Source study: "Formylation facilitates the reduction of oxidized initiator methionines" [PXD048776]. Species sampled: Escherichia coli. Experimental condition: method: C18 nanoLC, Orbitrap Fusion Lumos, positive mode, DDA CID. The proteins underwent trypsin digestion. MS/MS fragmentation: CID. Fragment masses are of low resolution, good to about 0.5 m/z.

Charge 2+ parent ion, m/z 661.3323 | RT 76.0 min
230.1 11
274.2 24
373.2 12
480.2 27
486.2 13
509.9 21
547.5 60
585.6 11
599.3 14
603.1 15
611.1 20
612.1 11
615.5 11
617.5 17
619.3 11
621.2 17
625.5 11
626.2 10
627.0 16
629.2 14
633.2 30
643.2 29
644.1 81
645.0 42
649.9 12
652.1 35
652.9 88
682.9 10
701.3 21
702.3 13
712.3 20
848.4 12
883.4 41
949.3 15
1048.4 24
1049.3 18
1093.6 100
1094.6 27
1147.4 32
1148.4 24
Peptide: [Gln->pyro-Glu]-QAGM[Oxidation]SFSQLVVR 99%
PTMs: cyclisation to pyroglutamate on the N-terminus and oxidation on M4
Formula: C57H92N16O18S
Mass error: +0.3 ppm
Backbone bonds with an ion: 6 of 11
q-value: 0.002
Source protein: D-alanine--D-alanine ligase B (ddlB, Q8X9Y6)
Protein positions: 289-300
Species: Escherichia coli
Precursor neutral mass: 1320.650 Da
Fragment assignments: 274.2: y2, 373.2: y3, 486.2: y4, 701.3: y6, 848.4: y7, 621.2: b6, 949.3: b9, 1048.4: b10, 1147.4: b11, 603.1: b6-H2O, 652.1: p-H2O 2+, 1049.3: b10 M+1, 1148.4: b11 M+1